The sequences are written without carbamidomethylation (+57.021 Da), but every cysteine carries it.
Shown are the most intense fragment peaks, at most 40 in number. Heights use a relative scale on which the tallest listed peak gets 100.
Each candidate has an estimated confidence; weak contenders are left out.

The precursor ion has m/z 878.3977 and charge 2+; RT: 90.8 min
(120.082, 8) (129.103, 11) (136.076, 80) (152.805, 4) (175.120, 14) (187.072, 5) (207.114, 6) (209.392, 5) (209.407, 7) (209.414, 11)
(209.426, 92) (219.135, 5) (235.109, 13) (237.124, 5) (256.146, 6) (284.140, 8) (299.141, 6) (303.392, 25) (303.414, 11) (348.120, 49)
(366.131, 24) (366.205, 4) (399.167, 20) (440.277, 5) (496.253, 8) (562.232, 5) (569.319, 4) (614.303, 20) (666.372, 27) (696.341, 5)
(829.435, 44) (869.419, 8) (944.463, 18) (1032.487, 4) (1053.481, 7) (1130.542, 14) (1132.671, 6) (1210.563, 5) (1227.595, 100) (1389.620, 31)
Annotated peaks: 175.120: y1 +R | 440.277: y3 +HK | 569.319: y4 +E | 666.372: y5 +P | 829.435: y6 +Y | 944.463: y7 +D | 1130.542: y8 +W | 1227.595: y9 +P | 614.303: y9^2 | 366.131: b3 +DSY | 1210.563: y9-17 | 348.120: b3-18 | 256.146: int. PW-28 | 284.140: int. PW | 399.167: int. PWD | 562.232: int. YPWD | 136.076: immonium Y
ID: DSYYPWDYPEHKR
How sure: high, 99%
Chemical formula: C82H106N20O24 | Calculated monoisotopic mass: 1754.7689 Da | Mass error: +6.8 ppm | Backbone bonds with an ion: 9 of 12 | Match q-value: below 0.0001 | Measured neutral mass: 1754.781 Da

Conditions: Organism of origin: Drosophila melanogaster. Peptides were produced with trypsin as the protease. Precursor fragmentation: HCD.